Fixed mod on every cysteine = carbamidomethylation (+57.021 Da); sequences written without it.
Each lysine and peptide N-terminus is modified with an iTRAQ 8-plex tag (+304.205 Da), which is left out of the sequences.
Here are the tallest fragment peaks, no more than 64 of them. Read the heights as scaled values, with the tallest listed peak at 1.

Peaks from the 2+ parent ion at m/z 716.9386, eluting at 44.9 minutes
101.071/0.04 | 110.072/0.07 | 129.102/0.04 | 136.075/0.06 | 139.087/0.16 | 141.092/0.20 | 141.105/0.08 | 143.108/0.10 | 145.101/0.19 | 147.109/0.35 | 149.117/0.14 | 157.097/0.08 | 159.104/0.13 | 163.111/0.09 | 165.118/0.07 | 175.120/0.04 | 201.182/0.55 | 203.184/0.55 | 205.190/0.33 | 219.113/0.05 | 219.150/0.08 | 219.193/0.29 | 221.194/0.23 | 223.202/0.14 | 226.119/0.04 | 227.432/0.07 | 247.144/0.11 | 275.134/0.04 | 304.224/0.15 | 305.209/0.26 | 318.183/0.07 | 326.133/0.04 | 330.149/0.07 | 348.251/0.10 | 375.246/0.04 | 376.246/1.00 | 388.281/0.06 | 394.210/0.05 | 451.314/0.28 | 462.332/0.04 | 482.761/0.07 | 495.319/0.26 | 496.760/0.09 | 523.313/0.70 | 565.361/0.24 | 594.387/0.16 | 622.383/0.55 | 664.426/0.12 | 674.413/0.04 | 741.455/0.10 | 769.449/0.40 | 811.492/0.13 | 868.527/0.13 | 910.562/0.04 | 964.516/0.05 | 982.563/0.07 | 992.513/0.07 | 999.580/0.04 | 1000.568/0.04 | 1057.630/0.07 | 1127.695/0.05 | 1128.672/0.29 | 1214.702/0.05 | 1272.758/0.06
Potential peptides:
1) AFVFVNK	high, 99%
Monoisotopic mass: 1431.8699 Da; Backbone bonds with an ion: 6 of 6; Precursor neutral mass: 1431.863 Da; Residues whose order the peaks leave open: none
Peak identities: {"376.246": "b1", "523.313": "b2", "622.383": "b3", "769.449": "b4", "451.314": "y1", "305.209": "intact tag", "495.319": "a2", "565.361": "y2", "594.387": "a3", "811.492": "y4", "868.527": "b5", "664.426": "y3", "247.144": "int. FV", "348.251": "a1", "741.455": "a4", "219.150": "int. FV-CO", "982.563": "b6", "1057.630": "y6", "394.210": "int. FVF", "910.562": "y5"}

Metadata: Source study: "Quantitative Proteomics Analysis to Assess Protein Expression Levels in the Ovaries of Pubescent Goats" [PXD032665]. The sample derives from Capra hircus. Recorded for this sample: strain: Anhui white goat; material: ovary; itraq mix: prepubertal and pubertal ovaries. The digest was prepared with trypsin. Recorded on Q Exactive HF.